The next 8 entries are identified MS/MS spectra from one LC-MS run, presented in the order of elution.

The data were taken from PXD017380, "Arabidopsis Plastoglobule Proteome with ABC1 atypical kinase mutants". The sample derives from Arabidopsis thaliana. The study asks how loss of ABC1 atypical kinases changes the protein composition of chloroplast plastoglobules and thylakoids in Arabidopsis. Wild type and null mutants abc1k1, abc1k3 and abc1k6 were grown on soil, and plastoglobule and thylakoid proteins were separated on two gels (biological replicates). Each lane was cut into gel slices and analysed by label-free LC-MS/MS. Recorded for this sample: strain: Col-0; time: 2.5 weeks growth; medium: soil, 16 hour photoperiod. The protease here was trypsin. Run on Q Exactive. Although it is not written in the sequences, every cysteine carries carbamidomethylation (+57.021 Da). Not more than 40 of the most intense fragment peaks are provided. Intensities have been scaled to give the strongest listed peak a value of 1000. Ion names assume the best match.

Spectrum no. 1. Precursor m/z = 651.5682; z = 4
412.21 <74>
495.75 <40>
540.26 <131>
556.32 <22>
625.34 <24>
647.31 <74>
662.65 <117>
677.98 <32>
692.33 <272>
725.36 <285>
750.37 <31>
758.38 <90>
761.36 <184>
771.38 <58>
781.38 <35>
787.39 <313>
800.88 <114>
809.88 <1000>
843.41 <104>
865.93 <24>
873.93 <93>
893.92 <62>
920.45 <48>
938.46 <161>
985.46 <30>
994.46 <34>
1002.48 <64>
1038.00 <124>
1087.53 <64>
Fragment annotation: y(9) 2+ 495.75, y(15) 3+ 540.26, y(5)-NH3 625.34, y(12) 2+ 647.31, y(19) 3+ 692.33, y(20) 3+ 725.36, y(21) 3+ 758.38, y(14) 2+ 761.36, y(22) 3+ 787.39, y(15)-H2O 2+ 800.88, y(15) 2+ 809.88, y(16) 2+ 873.93, y(17) 2+ 938.46, y(18) 2+ 1002.48, y(19) 2+ 1038.00, y(20) 2+ 1087.53
Peptide call: DQSVVAQEKPPMSSESSSSVPDRR (prob. 90%)
Share of listed intensity explained: 82%
Bonds covered: 11 of 23

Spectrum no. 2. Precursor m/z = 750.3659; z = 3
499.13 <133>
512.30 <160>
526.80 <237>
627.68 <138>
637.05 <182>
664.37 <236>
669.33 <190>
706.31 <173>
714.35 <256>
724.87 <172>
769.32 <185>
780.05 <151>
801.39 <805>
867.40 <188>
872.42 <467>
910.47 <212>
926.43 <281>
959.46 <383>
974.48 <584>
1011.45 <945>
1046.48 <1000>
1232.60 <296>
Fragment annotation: y(4) 512.30, y(6) 714.35, y(7) 801.39, y(16)-H2O 2+ 867.40, y(8) 872.42, y(9) 959.46, y(10) 1046.48, y(12) 1232.60
Peptide call: EGLVVM(+15.99)DKESVSSASSDSHLR (prob. 90%)
Share of listed intensity explained: 48%
Bonds covered: 7 of 20
Species: Arabidopsis thaliana

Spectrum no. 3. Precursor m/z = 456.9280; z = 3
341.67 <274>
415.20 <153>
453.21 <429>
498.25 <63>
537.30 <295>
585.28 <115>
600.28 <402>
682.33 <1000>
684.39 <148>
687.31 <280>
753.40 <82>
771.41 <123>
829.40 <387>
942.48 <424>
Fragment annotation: y(6) 2+ 341.67, y(7) 2+ 415.20, y(4) 498.25, y(5) 585.28, y(6) 682.33, y(7) 829.40, y(8) 942.48
Peptide call: LITVLFPSHGER (prob. 90%)
Share of listed intensity explained: 58%
Bonds covered: 5 of 11
Species: Arabidopsis thaliana

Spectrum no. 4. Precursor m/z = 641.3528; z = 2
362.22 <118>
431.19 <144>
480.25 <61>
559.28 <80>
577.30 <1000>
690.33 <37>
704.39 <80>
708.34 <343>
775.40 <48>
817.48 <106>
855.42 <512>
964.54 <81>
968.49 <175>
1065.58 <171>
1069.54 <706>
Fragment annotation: y(4) 480.25, y(5)-H2O 559.28, y(5) 577.30, y(6)-H2O 690.33, y(6) 708.34, y(7) 855.42, y(8) 968.49, y(9) 1069.54
Peptide call: LVTLFMPGFEK (prob. 99%)
Share of listed intensity explained: 80%
Bonds covered: 6 of 10

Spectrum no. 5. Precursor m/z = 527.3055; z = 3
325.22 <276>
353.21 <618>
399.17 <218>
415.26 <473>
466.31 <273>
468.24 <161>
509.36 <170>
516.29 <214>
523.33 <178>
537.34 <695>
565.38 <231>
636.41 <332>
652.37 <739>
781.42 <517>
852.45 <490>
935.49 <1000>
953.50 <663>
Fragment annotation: y(4) 415.26, b(5) 466.31, b(6) 565.38, b(7) 636.41
Peptide call: VLPGVVALDEATPVTV (prob. 90%)
Share of listed intensity explained: 18%
Bonds covered: 4 of 15

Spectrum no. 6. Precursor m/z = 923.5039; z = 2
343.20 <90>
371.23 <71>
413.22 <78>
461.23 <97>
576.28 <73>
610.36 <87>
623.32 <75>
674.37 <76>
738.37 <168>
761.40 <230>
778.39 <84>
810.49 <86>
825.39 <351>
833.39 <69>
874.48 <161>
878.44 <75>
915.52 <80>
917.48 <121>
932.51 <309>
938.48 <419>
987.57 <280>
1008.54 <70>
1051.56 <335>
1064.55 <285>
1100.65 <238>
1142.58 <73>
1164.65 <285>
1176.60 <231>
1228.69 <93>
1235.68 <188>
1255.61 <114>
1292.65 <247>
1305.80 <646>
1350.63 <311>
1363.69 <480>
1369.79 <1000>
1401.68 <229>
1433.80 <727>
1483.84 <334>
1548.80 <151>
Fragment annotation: internal-LLSG 371.23, b(4) 413.22, y(8)-NH3 2+ 461.23, y(6)-CH4SO 674.37, y(6) 738.37, y(7)-CH4SO 761.40, y(7) 825.39, y(8) 938.48, y(9)-CH4SO 987.57, y(9) 1051.56, y(10)-CH4SO 1100.65, y(10) 1164.65, y(11) 1235.68, y(13)-CH4SO 1369.79, y(13) 1433.80, y(14)-CH4SO 1483.84
Peptide call: NLANPTALLLSGVM(+15.99)M(+15.99)LR (prob. 90%)
Share of listed intensity explained: 54%
Bonds covered: 7 of 16
Another precursor seems to contribute: IASLVADIFANTAVAENK [z=2] - y(9) 917.48, y(10) 1064.55, y(12) 1292.65, y(13) 1363.69

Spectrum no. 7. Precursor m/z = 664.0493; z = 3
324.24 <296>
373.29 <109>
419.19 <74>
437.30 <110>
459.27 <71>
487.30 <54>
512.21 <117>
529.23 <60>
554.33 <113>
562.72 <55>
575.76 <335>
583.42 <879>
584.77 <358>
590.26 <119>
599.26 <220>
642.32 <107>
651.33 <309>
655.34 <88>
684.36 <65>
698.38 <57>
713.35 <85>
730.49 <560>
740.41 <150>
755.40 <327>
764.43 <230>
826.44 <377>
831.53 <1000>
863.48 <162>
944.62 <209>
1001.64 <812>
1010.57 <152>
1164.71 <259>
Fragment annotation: y(3) 373.29, y(5) 583.42, b(6) 684.36, y(6) 730.49, b(7) 755.40, b(8) 826.44, y(7) 831.53, y(8) 944.62, y(9) 1001.64, y(10) 1164.71
Peptide call: ILQAEEAAYGLTFPLLLK (prob. 99%)
Share of listed intensity explained: 58%
Bonds covered: 9 of 17

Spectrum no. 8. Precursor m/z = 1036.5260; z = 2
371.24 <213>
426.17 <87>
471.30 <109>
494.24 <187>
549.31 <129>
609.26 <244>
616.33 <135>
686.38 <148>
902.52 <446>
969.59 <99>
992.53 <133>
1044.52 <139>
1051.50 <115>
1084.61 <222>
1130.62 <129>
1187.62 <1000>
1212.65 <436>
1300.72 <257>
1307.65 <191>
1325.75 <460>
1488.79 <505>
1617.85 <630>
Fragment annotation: y(3) 371.24, y(6) 686.38, y(10) 1084.61, y(11) 1212.65, y(12) 1325.75, y(13) 1488.79, y(14) 1617.85
Peptide call: NPGWEYLQDALVSIDPVR (prob. 90%)
Share of listed intensity explained: 43%
Bonds covered: 7 of 17